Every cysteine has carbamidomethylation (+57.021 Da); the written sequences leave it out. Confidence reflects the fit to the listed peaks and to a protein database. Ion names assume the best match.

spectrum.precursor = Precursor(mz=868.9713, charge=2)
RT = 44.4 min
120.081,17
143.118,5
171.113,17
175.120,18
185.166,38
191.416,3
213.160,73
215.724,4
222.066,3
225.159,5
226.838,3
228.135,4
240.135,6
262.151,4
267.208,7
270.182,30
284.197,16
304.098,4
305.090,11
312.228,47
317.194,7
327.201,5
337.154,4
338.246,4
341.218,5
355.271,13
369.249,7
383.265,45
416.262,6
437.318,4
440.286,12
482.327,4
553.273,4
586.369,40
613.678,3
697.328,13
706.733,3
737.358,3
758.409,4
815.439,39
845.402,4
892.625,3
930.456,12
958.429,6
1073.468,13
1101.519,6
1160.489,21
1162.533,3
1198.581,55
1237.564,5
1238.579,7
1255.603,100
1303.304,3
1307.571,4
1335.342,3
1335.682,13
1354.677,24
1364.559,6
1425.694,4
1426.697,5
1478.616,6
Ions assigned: y1 +R at 175.120 | y3 +AA at 317.194 | y4 +V at 416.262 | y6 +GL at 586.369 | y8 +GD at 758.409 | y9 +G at 815.439 | y10 +N[Deamidated] at 930.456 | y12 +GN at 1101.519 | y13 +P at 1198.581 | y14 +G at 1255.603 | y15 +V at 1354.677 | y16 +A at 1425.694 | b2 +VL at 213.160 | b3 +V at 312.228 | b4 +A at 383.265 | b5 +V at 482.327 | y14-NH3 at 1238.579 | a2 at 185.166 | a4 at 355.271 | int. VA-CO at 143.118 | int. VA at 171.113 | int. AVG at 228.135 | int. VAV at 270.182 | int. LVA at 284.197 | int. VAVG at 327.201 | int. GLVA at 341.218 | y16 13C at 1426.697
Peptide: VLVAVGPGNN[Deamidated]GGDGLVAAR
Posterior probability: 99%
Chemical formula: C74H125N23O25
Mass error: +3.7 ppm
Explained intensity: 75%
Bond coverage: 13 of 18
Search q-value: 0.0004
Observed mass: 1735.928 Da
Order not fixed by the main ion series: V1-L2, G8-N9, G12-D13, G14-L15

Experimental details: Material from Sordaria macrospora was analysed. Sample details: genotype: wild type; medium: SWG medium. Enzyme used for proteolysis: trypsin. MS2 spectra: HCD, acquired on Q Exactive HF.